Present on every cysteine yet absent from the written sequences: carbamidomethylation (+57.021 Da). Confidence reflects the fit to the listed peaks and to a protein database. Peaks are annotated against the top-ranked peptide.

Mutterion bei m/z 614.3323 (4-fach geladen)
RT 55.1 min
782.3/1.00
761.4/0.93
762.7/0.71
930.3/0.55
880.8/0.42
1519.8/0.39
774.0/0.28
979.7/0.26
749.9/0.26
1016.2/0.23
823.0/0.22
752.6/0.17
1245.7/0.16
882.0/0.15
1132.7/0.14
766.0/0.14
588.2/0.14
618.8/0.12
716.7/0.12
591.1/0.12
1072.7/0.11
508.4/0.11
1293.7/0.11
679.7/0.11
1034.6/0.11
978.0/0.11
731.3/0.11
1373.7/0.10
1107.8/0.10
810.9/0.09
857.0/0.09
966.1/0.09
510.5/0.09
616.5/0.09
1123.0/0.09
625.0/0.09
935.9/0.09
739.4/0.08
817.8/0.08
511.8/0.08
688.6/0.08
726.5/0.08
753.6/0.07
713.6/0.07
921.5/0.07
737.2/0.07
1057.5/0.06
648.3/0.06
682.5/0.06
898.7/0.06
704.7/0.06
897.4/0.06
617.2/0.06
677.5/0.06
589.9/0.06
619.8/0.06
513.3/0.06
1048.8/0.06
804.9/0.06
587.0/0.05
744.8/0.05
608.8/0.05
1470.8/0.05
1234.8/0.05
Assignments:
618.8: y5
880.8: y7
979.7: y8
1107.8: y9
1293.7: y11
1519.8: y13
1123.0: y20(2+)
823.0: b8
935.9: b9
804.9: b8-H2O
619.8: y5 isotope
Peptide: IPTLTAPKIPEGEKVDFDDIQK
P(correct): 0.90
PTMs: none | Chemical formula: C111H180N26O36 | Monoisotopic mass: 2453.3054 Da | Bonds covered: 8 of 21 | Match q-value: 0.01 | Protein's organism: Pogona vitticeps | Measured neutral mass: 2453.300 Da

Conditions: The sample analysed here came from Pogona vitticeps. Tissue homogenized in RIPA buffer with protease inhibitors, trypsin digestion, nanoLC C18 60 min gradient, Orbitrap Fusion Lumos positive DDA, HCD with ion-trap MS2, label-free quantification, Mascot search. The protease here was trypsin. Data were collected on Orbitrap Fusion Lumos. MS2 resolution: low (0.5 m/z tolerance).